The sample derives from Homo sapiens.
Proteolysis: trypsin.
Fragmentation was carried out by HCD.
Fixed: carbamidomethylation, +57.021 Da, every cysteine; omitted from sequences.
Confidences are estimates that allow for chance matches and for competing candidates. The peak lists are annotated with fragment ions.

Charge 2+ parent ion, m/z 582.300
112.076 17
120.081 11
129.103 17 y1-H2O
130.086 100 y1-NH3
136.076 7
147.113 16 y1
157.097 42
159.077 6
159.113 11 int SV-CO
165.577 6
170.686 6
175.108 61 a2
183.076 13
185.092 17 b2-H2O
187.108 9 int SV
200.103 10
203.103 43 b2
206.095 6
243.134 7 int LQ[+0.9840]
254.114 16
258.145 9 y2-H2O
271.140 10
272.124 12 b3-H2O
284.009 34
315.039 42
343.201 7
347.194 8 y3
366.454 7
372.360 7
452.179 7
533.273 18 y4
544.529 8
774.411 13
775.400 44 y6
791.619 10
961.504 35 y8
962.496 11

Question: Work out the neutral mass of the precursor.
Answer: The expression (m/z − 1.00728) × 2 evaluates to 1162.585 Da.

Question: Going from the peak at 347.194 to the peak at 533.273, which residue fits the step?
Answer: That is a gap of 186.079, so it matches tryptophan (W) (residue mass 186.079).

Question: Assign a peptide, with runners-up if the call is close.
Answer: {"TTSVLQ[+0.9840]WAEK": "99%"}

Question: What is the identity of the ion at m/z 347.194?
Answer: The annotation at m/z 347.194 is y3, which stands for the last 3 residues (AEK), charge 1+.